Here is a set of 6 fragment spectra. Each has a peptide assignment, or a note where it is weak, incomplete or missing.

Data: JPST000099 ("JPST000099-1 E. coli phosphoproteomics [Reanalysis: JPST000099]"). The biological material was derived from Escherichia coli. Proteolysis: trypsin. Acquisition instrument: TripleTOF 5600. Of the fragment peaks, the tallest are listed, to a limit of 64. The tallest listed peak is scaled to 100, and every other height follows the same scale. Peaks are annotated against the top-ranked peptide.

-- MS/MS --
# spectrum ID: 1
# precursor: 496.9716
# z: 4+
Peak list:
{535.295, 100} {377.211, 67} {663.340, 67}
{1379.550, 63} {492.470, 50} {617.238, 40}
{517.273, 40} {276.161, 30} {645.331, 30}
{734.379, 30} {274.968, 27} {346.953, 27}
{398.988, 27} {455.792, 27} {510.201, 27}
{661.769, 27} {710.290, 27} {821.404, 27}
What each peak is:
* 276.161 = y2
* 377.211 = y3
* 492.470 = prec-H2O(4+)
* 510.201 = b9-NH3(2+)
* 517.273 = y5-H2O
* 617.238 = b11-H2O(2+)
* 645.331 = y7-H2O
* 661.769 = b12(2+)
* 663.340 = y7
* 734.379 = y8
* 821.404 = y9
* 1379.550 = b13
Sequence: C(cam)PFHQGGHDQSAGAGTTTR [90%]

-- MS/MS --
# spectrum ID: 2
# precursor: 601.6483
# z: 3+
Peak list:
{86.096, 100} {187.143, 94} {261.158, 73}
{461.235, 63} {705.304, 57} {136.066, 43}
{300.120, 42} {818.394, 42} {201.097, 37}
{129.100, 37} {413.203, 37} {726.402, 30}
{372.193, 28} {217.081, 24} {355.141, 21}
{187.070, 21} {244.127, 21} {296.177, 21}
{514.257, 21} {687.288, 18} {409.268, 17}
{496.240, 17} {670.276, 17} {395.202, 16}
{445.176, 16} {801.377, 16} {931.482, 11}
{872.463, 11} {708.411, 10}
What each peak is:
* 86.096 = imm L/I
* 187.070 = int DA
* 187.143 = a2
* 217.081 = int SE
* 244.127 = y2-NH3
* 261.158 = y2
* 372.193 = y3-H2O
* 413.203 = b4-H2O
* 461.235 = y4
* 514.257 = b5-H2O
* 687.288 = y6-H2O
* 705.304 = y6
* 726.402 = b7-H2O
* 801.377 = y7-NH3
* 818.394 = y7
* 872.463 = b8
* 931.482 = y8
Sequence: TLSETIVQLIEDAENK [90%]

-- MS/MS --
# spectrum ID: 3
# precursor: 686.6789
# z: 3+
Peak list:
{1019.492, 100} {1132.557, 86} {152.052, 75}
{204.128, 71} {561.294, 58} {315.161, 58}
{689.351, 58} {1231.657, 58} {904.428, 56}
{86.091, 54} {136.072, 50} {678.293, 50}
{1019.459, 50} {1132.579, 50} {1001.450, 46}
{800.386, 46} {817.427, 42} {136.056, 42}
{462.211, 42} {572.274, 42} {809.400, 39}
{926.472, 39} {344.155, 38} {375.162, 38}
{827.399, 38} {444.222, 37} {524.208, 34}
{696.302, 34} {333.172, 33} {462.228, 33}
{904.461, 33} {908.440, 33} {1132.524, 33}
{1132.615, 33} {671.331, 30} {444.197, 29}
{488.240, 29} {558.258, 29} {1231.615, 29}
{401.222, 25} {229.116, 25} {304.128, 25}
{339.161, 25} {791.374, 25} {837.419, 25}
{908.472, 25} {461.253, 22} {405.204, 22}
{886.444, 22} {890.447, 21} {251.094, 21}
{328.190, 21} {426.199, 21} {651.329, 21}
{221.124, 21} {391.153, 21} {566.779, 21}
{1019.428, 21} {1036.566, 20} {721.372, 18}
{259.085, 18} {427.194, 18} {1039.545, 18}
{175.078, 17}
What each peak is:
* 304.128 = b3-H2O
* 315.161 = y3-H2O
* 328.190 = int VLD
* 333.172 = y3
* 344.155 = int SQQ
* 462.211 = y4
* 558.258 = y10-NH3(2+)
* 561.294 = y5
* 566.779 = y10(2+)
* 671.331 = y6-H2O
* 689.351 = y6
* 696.302 = b7-H2O
* 800.386 = y7-NH3
* 827.399 = b8
* 886.444 = y8-H2O
* 904.428 = y8
* 908.440 = b9-H2O
* 926.472 = b9
* 1001.450 = y9-H2O
* 1019.459 = y9
* 1039.545 = b10
* 1132.557 = y10
* 1231.615 = y11
Sequence: ASYSGFTLVLDSQQVEEGK [90%]

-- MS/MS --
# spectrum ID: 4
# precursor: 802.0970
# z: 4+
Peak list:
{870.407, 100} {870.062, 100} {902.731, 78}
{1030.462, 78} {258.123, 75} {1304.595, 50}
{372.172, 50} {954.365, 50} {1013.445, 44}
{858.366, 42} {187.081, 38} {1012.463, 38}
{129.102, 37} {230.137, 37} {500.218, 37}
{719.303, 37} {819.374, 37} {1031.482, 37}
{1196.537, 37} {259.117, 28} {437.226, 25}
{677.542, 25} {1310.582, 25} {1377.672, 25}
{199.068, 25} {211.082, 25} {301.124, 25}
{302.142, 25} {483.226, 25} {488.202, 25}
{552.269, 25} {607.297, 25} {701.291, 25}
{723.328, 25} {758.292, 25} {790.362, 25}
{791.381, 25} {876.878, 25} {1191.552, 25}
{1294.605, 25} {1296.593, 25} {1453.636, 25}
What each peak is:
* 129.102 = y1-H2O
* 258.123 = b2
* 372.172 = b3
* 500.218 = b4
* 819.374 = y8
* 858.366 = y9-H2O
* 876.878 = y17(2+)
* 902.731 = y26(3+)
* 1012.463 = y11-H2O
* 1013.445 = y11-NH3
* 1030.462 = y11
* 1304.595 = y26-H3PO4(2+)
* 1453.636 = b13
Sequence: AWNQPGNNGQDRDPWGSS(ph)KPGGNSEGNGNK [30%]; alternatively AWNQPGNNGQDRDPWGS(ph)SKPGGNSEGNGNK [25%]

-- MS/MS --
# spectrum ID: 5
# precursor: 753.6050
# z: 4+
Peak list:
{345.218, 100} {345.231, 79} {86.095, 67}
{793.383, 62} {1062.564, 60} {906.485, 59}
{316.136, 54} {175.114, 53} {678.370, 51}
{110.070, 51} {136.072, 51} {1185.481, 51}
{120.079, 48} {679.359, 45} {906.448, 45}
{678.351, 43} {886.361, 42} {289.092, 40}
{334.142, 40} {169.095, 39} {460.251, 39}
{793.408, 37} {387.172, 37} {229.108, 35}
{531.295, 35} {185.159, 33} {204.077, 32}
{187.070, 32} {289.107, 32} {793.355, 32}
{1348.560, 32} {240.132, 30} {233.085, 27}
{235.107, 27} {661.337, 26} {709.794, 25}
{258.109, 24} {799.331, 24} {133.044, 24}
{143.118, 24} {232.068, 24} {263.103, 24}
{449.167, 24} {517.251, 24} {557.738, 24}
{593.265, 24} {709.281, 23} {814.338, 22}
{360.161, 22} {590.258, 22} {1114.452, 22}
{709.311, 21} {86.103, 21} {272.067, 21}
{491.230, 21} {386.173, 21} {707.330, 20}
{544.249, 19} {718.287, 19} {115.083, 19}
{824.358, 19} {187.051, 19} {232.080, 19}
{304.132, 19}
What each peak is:
* 86.095 = imm L/I
* 110.070 = imm H
* 120.079 = imm F
* 133.044 = imm C(cam)
* 169.095 = b2
* 187.070 = int GE
* 235.107 = int DF-CO
* 240.132 = b3
* 258.109 = int ADA
* 263.103 = int DF
* 334.142 = int DFA
* 345.218 = y3
* 387.172 = b4
* 449.167 = int DFAD
* 460.251 = y4
* 531.295 = y5
* 593.265 = b12(2+)
* 661.337 = y6-NH3
* 678.351 = y6
* 709.311 = b14-H2O(2+)
* 793.383 = y7
* 799.331 = b8
* 886.361 = b9
* 906.485 = y8
* 1062.564 = y10
* 1185.481 = b12
* 1348.560 = b13
Sequence: APAM(ox)M(ox)AGHSLGEYSALVC(cam)AGVIDFADAVR [98%]

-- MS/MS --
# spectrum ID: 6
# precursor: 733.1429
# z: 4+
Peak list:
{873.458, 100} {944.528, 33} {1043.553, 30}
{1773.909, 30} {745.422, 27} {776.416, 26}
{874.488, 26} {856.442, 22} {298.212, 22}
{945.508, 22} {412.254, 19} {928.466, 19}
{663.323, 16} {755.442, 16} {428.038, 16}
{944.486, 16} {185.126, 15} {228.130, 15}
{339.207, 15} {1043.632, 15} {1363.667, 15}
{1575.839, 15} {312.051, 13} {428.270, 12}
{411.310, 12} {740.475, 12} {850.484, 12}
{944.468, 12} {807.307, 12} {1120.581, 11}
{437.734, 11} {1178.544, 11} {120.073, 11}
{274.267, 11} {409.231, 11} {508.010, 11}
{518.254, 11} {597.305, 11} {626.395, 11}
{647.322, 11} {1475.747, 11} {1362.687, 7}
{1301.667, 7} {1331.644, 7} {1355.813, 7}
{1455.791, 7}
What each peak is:
* 185.126 = b2
* 298.212 = b3
* 339.207 = int PLQ
* 626.395 = b6
* 663.323 = y5
* 755.442 = b7
* 776.416 = y6
* 856.442 = y7-NH3
* 873.458 = y7
* 944.486 = y8
* 1043.553 = y9
* 1475.747 = b13
* 1773.909 = b16
Sequence: AIILQSEGFC(cam)QDIVQALVAPLQQEMK [90%]